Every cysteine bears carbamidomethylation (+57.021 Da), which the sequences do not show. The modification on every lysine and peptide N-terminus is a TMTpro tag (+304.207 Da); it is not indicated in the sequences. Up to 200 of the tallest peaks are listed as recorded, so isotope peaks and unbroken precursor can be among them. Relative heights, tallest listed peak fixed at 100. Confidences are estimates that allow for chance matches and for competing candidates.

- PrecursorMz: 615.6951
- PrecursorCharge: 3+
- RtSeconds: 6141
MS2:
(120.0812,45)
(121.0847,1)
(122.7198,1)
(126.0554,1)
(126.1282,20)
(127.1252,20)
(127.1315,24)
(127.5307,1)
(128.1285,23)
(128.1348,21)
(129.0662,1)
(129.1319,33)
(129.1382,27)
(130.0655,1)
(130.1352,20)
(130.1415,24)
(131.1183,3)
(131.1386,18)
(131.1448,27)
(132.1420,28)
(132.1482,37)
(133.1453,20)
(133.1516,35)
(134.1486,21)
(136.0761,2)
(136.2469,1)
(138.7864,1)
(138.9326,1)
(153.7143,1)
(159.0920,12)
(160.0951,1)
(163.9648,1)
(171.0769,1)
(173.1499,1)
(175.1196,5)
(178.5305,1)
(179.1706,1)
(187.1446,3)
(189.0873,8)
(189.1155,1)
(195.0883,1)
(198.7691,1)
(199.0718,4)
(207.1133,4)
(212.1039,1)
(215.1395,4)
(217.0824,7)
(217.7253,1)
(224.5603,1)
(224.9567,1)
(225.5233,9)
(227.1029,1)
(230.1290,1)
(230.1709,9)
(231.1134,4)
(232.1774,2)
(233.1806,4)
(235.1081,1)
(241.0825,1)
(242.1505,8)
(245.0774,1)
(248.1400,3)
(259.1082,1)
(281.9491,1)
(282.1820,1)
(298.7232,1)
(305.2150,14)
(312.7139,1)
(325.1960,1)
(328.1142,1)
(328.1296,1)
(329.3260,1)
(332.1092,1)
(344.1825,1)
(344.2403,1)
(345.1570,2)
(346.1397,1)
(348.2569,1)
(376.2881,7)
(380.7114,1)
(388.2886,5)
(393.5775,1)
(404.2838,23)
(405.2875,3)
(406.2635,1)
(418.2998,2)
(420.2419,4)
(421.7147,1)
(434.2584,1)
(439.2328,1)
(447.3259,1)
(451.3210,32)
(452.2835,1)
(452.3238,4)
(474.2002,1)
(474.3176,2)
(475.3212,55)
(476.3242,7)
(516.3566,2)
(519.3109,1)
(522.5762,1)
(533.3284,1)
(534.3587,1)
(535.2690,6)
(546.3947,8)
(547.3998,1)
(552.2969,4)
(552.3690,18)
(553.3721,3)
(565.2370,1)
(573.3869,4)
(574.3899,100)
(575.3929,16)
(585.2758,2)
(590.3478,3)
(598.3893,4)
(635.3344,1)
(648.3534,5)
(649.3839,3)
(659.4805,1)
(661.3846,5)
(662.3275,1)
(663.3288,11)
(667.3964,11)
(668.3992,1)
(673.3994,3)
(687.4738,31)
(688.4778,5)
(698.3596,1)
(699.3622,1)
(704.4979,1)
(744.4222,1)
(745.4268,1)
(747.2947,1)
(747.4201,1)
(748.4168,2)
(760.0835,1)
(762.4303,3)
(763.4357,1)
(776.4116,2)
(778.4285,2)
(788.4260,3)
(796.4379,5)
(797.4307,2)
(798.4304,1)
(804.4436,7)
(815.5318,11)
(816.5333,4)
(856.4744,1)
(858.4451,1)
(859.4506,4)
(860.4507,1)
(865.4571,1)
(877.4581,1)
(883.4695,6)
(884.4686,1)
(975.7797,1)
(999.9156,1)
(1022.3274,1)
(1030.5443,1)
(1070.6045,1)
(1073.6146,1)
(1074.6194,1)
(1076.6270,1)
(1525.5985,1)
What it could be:
1. VAVIQFSEDTK, 99%
Modifications: only the fixed ones
Molecular formula: C71[13C]14H139N15[15N]4O25
Precursor mass error: +5.1 ppm
Intensity explained: 80%
Cleavages seen: 10 of 10
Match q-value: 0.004
Order not shown by the fragments: none
Matched peaks: 574.3899: b3 | 475.3212: b2 | 120.0812: immonium F | 132.1482: reporter ion | 133.1516: reporter ion | 129.1319: reporter ion | 451.3210: y1 | 687.4738: b4 | 132.1420: reporter ion | 129.1382: reporter ion | 131.1448: reporter ion | 127.1315: reporter ion | 130.1415: reporter ion | 128.1285: reporter ion | 404.2838: b1 | 134.1486: reporter ion | 128.1348: reporter ion | 126.1282: reporter ion | 127.1252: reporter ion | 130.1352: reporter ion | 133.1453: reporter ion | 131.1386: reporter ion | 552.3690: y2 | 575.3929: b3 M+1 | 305.2150: intact tag | 667.3964: y3 | 815.5318: b5 | 242.1505: internal IQ | 189.0873: internal SE-28 | 546.3947: a3 | 476.3242: b2 M+1 | 376.2881: a1 | 217.0824: internal SE | 883.4695: y5 | 688.4778: b4 M+1 | 796.4379: y4 | 199.0718: internal SE-18 | 207.1133: internal FS-28 | 816.5333: b5 M+1 | 452.3238: y1 M+1 | 649.3839: y3-18 | 405.2875: b1 M+1 | 553.3721: y2 M+1 | 778.4285: y4-18 | 659.4805: a4 | 447.3259: a2 | 121.0847: immonium F M+1 | 332.1092: internal SED | 1030.5443: y6 | 245.0774: internal ED | 325.1960: y3-18^2+ | 235.1081: internal FS | 668.3992: y3 M+1 | 884.4686: y5 M+1 | 534.3587: y2-18 | 865.4571: y5-18 | 547.3998: a3 M+1
Further peaks fit a co-eluting peptide: DDQITLEEFK, charge 3, m/z 616.01; its peaks: 535.2690: b2 | 598.3893: y2 | 663.3288: b3 | 776.4116: b4 | 856.4744: y4 | 877.4581: b5 | 1070.6045: y6

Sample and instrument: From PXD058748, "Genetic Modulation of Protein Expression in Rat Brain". The sample material stems from Rattus norvegicus. Digestion was done with trypsin. Acquisition: HCD on Orbitrap Fusion.